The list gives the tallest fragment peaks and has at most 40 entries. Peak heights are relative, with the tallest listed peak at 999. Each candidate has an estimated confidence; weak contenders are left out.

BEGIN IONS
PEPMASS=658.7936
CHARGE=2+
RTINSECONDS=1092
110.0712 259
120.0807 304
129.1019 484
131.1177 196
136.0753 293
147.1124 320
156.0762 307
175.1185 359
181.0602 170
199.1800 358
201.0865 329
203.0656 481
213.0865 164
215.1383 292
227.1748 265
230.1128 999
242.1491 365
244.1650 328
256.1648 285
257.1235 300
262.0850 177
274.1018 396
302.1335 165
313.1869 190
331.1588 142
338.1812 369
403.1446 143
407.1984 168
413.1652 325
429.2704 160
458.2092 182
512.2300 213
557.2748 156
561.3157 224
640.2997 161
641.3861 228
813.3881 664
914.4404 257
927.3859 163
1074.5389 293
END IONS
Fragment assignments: 156.0762 y1+ | 257.1235 y2+ | 813.3881 y7+ | 407.1984 y7++ | 914.4404 y8+ | 203.0656 b2+ | 274.1018 b3+ | 403.1446 b4+ | 338.1812 y3-H2O+ | 302.1335 int. AET | 557.2748 int. PSC(+57.02)LV | 110.0712 Imm-H
Match: SDAETPSC(+57.02)LVTH (99%)
PTMs: carbamidomethylation on C8
Precursor mass error: +0.9 ppm
Bond coverage: 6 of 11
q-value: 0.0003
Residues whose order the peaks leave open: S1-D2, P6-V10

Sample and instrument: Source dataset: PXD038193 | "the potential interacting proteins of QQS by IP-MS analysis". Sample origin: Arabidopsis thaliana. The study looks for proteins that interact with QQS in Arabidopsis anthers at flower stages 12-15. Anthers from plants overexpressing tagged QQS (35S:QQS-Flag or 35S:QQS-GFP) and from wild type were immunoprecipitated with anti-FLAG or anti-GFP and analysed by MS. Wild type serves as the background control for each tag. Experimental condition: material: anthers; time: flower stage 12-15; genotype: wild type; extract: anti-FLAG immunoprecipitation. Proteins were proteolysed with trypsin. Instrument: LTQ, HCD.